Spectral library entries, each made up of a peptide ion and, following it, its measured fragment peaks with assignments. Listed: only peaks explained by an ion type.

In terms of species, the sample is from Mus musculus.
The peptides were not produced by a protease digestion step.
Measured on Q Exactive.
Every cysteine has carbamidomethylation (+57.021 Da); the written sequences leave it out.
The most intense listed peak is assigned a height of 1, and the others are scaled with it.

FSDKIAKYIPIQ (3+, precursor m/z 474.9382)
	pic 101.069 / 0.09 <Q immonium>
	pic 120.081 / 0.74 <F immonium>
	pic 130.050 / 0.89 <y(1)-NH3>
	pic 136.076 / 0.20 <Y immonium>
	pic 147.076 / 1.00 <y(1)>
	pic 183.149 / 0.33 <internal IP-CO>
	pic 207.112 / 0.16 <a(2)>
	pic 211.144 / 0.13 <internal IP>
	pic 235.106 / 0.10 <b(2)>
	pic 244.128 / 0.06 <internal DK>
	pic 357.212 / 0.09 <y(3)>
	pic 591.311 / 0.12 <b(5)>
	pic 662.348 / 0.13 <b(6)>
	pic 790.442 / 0.08 <b(7)>
	pic 832.491 / 0.06 <y(7)>
	pic 925.514 / 0.07 <a(8)>
	pic 935.486 / 0.13 <b(8)-H2O>
	pic 953.504 / 0.15 <b(8)>
	pic 1038.588 / 0.37 <a(9)>
	pic 1066.592 / 0.36 <b(9)>
	pic 1135.647 / 0.65 <a(10)>
	pic 1163.633 / 0.20 <b(10)>
Probability: 0.99

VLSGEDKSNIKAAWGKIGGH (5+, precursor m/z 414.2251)
	pic 110.072 / 0.08 <H immonium>
	pic 145.061 / 0.04 <internal SG>
	pic 156.076 / 0.09 <y(1)>
	pic 159.091 / 0.05 <W immonium>
	pic 173.128 / 0.05 <internal LS-CO>
	pic 183.112 / 0.04 <internal LS-H2O>
	pic 185.164 / 0.14 <a(2)>
	pic 201.123 / 0.08 <internal LS>
	pic 270.119 / 0.07 <y(3)>
	pic 383.201 / 0.10 <y(4)>
	pic 568.316 / 0.09 <y(6)>
	pic 754.398 / 0.11 <y(7)>
	pic 896.472 / 0.13 <y(9)>
	pic 1024.556 / 0.07 <y(10)>
	pic 1338.722 / 0.07 <y(13)>
	pic 1466.820 / 0.05 <y(14)>
	pic 1581.840 / 0.13 <y(15)>
	pic 1692.878 / 0.09 <y(16)-H2O>
	pic 1767.909 / 0.39 <y(17)>
	pic 1836.943 / 0.10 <y(18)-H2O>
	pic 1854.938 / 1.00 <y(18)>
	pic 1968.021 / 0.13 <y(19)>
Probability: 0.99